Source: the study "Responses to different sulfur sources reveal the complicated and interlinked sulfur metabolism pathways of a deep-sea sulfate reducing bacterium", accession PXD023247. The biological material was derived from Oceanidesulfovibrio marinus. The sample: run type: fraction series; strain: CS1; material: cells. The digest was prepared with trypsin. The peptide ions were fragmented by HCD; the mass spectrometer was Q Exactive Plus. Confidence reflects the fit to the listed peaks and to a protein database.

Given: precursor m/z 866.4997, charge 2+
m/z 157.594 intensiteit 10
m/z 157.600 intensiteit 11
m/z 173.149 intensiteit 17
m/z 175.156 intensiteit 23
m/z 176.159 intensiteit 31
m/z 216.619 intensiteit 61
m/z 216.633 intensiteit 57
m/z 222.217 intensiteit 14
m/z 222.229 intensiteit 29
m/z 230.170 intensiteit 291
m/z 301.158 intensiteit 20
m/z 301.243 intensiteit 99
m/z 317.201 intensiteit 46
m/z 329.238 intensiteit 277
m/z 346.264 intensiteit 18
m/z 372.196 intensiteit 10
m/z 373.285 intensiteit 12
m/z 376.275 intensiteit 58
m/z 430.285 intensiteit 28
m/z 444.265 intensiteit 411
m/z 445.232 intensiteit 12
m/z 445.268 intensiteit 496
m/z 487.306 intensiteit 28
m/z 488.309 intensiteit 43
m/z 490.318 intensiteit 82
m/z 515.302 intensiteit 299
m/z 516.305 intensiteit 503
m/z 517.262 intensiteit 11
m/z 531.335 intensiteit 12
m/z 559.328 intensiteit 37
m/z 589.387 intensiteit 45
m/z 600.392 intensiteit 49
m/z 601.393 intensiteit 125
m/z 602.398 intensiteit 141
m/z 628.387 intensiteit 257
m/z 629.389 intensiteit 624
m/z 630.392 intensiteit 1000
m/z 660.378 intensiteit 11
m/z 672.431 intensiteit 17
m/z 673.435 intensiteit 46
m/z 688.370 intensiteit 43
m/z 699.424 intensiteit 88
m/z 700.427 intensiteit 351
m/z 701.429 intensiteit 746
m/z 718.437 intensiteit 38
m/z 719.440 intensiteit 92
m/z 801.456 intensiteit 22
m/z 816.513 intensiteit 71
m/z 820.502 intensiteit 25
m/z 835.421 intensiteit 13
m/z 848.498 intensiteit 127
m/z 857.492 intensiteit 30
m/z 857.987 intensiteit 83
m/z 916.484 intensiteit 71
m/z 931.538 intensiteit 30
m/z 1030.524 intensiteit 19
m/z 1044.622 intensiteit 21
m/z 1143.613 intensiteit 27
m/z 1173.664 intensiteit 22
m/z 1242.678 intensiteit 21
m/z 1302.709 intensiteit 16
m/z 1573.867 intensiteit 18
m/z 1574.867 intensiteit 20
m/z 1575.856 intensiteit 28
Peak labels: intact tag at 230.17, b1 at 317.20, y1 at 376.28, b2 at 430.29, y2 at 490.32, a3 at 531.34, b3 at 559.33, y3 at 589.39, a4 at 660.38, b4 at 688.37, b5 at 801.46, y5 at 816.51, p-H2O^2 at 857.49, p-NH3^2 at 857.99, b6 at 916.48, y6 at 931.54, b7 at 1030.52, y7 at 1044.62, b8 at 1143.61, y8 at 1173.66, b9 at 1242.68, y9 at 1302.71
Potential peptides:
1) (+229.16)-SLEELDNLVNK(+229.16) (90%)
Modifications: a TMT 6/10/11-plex tag on the N-terminus and a TMT 6/10/11-plex tag on K11
Theoretical neutral mass: 1730.9820 Da
Precursor mass error: +1.6 ppm
Share of listed intensity explained: 15%
Backbone bonds with an ion: 10 of 10
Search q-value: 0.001
Protein: Acetate kinase (ackA, A0A6P1ZHA9)
Location: 267-277
Stretches of unproven order: none